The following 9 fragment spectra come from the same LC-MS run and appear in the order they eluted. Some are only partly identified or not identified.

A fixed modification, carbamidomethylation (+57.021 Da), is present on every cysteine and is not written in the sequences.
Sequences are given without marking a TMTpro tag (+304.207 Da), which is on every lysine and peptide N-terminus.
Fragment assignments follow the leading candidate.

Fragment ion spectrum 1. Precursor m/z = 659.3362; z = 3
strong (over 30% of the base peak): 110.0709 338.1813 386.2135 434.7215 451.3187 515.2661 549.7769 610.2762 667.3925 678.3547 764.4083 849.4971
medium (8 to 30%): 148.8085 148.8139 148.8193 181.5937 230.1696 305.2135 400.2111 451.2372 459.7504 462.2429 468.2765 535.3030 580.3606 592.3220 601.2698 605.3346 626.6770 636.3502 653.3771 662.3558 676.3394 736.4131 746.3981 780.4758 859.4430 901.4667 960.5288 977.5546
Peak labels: H immonium at 110.0709; tag ion at 305.2135; b5++ at 451.2372; y1 at 451.3187; b6++ at 515.2661; b2 at 535.3030; b7-H3PO4++ at 549.7769; y2 at 580.3606; p-H3PO4+++ at 626.6770; b3 at 636.3502; y3 at 667.3925; a4 at 736.4131; b4-H2O at 746.3981; b4 at 764.4083; y4 at 780.4758; y5-H3PO4 at 849.4971; b5 at 901.4667; y6-H3PO4 at 977.5546
Proposed peptides:
#1 TETQHQS[+79.9663]LSEK - secure, 99%

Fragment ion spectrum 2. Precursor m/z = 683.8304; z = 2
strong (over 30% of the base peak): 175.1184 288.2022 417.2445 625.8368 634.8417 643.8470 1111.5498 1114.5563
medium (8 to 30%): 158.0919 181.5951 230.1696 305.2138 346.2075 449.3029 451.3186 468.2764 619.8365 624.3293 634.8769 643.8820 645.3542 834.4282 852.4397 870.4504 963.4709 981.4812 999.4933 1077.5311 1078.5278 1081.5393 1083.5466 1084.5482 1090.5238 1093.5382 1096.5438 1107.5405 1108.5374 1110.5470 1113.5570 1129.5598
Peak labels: y1-NH3 at 158.0919; y1 at 175.1184; y2 at 288.2022; tag ion at 305.2138; y3 at 417.2445; b1 at 468.2764; b3-H3PO4 at 624.3293; p-H3PO4++ at 634.8417; y5 at 645.3542; b5-H3PO4 at 852.4397; b6-H3PO4 at 981.4812
Proposed peptides:
#1 YSS[+79.9663]LDELR - favoured, 65%
#2 YS[+79.9663]SLDELR - outside chance, 35%

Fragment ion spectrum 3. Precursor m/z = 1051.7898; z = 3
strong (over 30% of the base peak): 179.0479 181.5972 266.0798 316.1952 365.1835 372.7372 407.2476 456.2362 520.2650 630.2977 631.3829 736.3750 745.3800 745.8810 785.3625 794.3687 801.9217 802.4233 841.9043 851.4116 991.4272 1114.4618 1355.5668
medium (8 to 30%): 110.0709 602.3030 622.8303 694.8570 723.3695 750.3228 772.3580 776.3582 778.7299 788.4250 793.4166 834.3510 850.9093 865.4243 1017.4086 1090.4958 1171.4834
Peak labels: H immonium at 110.0709; y1 at 179.0479; y2 at 266.0798; b3-H3PO4++ at 316.1952; b3++ at 365.1835; b4-H3PO4++ at 372.7372; b5-H3PO4++ at 456.2362; b6-H3PO4++ at 520.2650; b3-H3PO4 at 631.3829; b12-H3PO4++ at 794.3687; b12-H2O++ at 834.3510; b13-H3PO4++ at 850.9093; b13-H3PO4++ M+1 at 851.4116; b5-H2O at 991.4272; y9 at 1017.4086; y10 at 1114.4618; y11 at 1171.4834; y13 at 1355.5668
Proposed peptides:
#1 SRT[+79.9663]LS[+79.9663]QSSESGTLPSGPPGHTMEVSC - uncertain, 45%
#2 S[+79.9663]RTLS[+79.9663]QSSESGTLPSGPPGHTMEVSC - uncertain, 45%

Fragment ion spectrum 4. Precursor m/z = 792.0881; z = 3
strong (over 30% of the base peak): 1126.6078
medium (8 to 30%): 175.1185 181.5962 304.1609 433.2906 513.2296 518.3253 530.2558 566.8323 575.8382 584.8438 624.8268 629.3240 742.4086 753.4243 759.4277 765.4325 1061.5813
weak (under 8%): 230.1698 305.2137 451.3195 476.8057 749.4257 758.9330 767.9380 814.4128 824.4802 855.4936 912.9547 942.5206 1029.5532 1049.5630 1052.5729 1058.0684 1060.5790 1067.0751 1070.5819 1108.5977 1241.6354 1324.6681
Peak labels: y1 at 175.1185; y2 at 304.1609; tag ion at 305.2137; b2++ at 433.2906; b3++ at 476.8057; y4-NH3 at 513.2296; b4-H3PO4++ at 518.3253; y4 at 530.2558; b5-H3PO4++ at 575.8382; b5++ at 624.8268; y5 at 629.3240; y6 at 742.4086; p-H3PO4+++ at 759.4277; b9-H3PO4++ at 767.9380; b10-H3PO4++ at 824.4802; y7 at 855.4936; y8 at 942.5206; y9 at 1029.5532; y10-H2O at 1108.5977; y10 at 1126.6078; y11 at 1241.6354; y12-H3PO4 at 1324.6681
Proposed peptides:
#1 KQST[+79.9663]DPSSILVPEER - probable, 95%

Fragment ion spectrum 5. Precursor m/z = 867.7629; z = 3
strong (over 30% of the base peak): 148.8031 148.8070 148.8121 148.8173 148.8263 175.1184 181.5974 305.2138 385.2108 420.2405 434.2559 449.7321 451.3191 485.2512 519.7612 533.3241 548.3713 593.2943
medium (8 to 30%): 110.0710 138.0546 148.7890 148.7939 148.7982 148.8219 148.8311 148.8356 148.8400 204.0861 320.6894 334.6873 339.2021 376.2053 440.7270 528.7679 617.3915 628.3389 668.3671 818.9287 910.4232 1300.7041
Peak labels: H immonium at 110.0710; tag ion at 305.2138; b3++ at 334.6873; int. PLQ at 339.2021; b4-H2O++ at 376.2053; b4++ at 385.2108; b1 at 434.2559; b5-H2O++ at 440.7270; b5++ at 449.7321; y1 at 451.3191; b6++ at 485.2512; b7-H2O++ at 519.7612; b7++ at 528.7679; y2 at 548.3713; b8-H2O++ at 593.2943; y3-H3PO4 at 617.3915; b3 at 668.3671; y9-H3PO4 at 1300.7041
Proposed peptides:
#1 EPHTEASFPLQESES[+79.9663]PK - probable, 90%

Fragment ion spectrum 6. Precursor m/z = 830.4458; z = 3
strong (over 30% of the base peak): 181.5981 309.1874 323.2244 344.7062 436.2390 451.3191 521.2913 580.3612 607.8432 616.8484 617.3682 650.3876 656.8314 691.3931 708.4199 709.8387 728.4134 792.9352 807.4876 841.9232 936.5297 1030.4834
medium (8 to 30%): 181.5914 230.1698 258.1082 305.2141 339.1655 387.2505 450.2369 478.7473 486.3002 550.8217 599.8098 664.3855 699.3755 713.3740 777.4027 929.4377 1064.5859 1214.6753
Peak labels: int. QE at 258.1082; tag ion at 305.2141; b3-H3PO4++ at 309.1874; b4-H3PO4++ at 344.7062; b5++ at 450.2369; y1 at 451.3191; b6++ at 478.7473; b7-H3PO4++ at 486.3002; b8-H3PO4++ at 550.8217; y2 at 580.3612; b8++ at 599.8098; b9-H3PO4++ at 607.8432; b3-H3PO4 at 617.3682; b9++ at 656.8314; b10-H3PO4++ at 664.3855; y3-NH3 at 691.3931; y3 at 708.4199; b10++ at 713.3740; b11-H3PO4++ at 728.4134; b11++ at 777.4027; b12-H3PO4++ at 792.9352; y4 at 807.4876; b12++ at 841.9232; y5 at 936.5297; y6 at 1064.5859; b9-H3PO4 at 1214.6753
Proposed peptides:
#1 RSS[+79.9663]AIGIENIQEVQEK - uncertain, 60%
#2 RS[+79.9663]SAIGIENIQEVQEK - outside chance, 35%

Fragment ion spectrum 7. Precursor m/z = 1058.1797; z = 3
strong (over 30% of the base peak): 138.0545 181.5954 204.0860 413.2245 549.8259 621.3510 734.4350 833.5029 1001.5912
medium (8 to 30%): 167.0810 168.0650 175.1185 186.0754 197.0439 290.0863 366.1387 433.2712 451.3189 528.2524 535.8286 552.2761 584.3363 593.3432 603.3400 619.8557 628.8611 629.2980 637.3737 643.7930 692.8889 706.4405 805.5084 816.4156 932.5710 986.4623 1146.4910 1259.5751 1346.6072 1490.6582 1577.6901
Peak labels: y1 at 175.1185; int. VVS[+79.9663] at 366.1387; y3 at 413.2245; b2 at 433.2712; y4 at 528.2524; b4-H2O at 603.3400; b4 at 621.3510; y5 at 629.2980; a5 at 706.4405; b5 at 734.4350; a6 at 805.5084; b6 at 833.5029; b7 at 932.5710; y9 at 986.4623; b8-H3PO4 at 1001.5912; y10 at 1146.4910; y11 at 1259.5751; y12 at 1346.6072; y14 at 1490.6582; y15 at 1577.6901
Proposed peptides:
#1 GASTLVVS[+79.9663]PSAQLSGSSLCGSNVTDHTR - probable, 90%
#2 GASTLVVSPS[+79.9663]AQLSGSSLCGSNVTDHTR - outside chance, 5%

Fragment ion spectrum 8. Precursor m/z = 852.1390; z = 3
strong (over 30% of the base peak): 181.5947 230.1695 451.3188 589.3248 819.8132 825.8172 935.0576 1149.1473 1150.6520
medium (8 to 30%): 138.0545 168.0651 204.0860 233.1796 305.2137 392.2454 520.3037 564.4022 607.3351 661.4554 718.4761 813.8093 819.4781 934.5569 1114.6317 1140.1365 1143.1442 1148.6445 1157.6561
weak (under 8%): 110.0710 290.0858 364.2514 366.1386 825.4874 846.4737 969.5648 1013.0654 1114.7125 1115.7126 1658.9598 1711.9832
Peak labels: tag ion at 305.2137; a1 at 364.2514; b1 at 392.2454; y1 at 451.3188; b2 at 520.3037; y2 at 564.4022; b3-H3PO4 at 589.3248; y3 at 661.4554; y4 at 718.4761; p-H3PO4+++ at 819.4781; y14++ at 934.5569; y8 at 1114.7125; y8 M+1 at 1115.7126
Proposed peptides:
#1 SQS[+79.9663]PINCIRPSVLGPLK - secure, 99%

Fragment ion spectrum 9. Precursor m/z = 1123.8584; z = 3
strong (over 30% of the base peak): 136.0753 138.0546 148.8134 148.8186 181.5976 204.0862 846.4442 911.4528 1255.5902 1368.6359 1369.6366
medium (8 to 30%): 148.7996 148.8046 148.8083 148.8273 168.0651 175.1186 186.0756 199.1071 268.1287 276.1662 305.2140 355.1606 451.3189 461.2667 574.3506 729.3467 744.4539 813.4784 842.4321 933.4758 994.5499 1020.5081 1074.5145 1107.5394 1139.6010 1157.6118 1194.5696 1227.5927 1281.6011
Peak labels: Y immonium at 136.0753; y1 at 175.1186; int. PT at 199.1071; y2 at 276.1662; tag ion at 305.2140; b2-H3PO4 at 461.2667; b3-H3PO4 at 574.3506; b4 at 729.3467; b5-H3PO4 at 744.4539; b5 at 842.4321; y7 at 846.4442; b6-H2O at 911.4528; y8 at 933.4758; b7-H3PO4 at 994.5499; y9 at 1020.5081; b7-H2O at 1074.5145; y10 at 1107.5394; b8-H3PO4 at 1157.6118; y11 at 1194.5696; a8 at 1227.5927; b8 at 1255.5902; y12 at 1281.6011; y13 at 1368.6359; y13 M+1 at 1369.6366
Proposed peptides:
#1 SS[+79.9663]LGLSYYPTSSTSSVSSSSSSPSSWLTR - favoured, 65%
#2 S[+79.9663]SLGLSYYPTSSTSSVSSSSSSPSSWLTR - outside chance, 35%

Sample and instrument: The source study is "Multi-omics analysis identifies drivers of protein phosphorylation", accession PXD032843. Species sampled: Mus musculus. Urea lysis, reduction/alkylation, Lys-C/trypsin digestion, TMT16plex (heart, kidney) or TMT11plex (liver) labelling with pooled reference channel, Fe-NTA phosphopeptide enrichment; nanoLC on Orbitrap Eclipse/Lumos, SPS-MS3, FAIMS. The sample: strain: Collaborative Cross strains (mixed in multiplex); material: heart; treatment: fasted 6 hours; extract: Fe-NTA phosphopeptide enrichment; multiplexed samples: male and female mice of 58 Collaborative Cross strains plus pooled reference. The proteins underwent trypsin digestion. Fragmentation = HCD.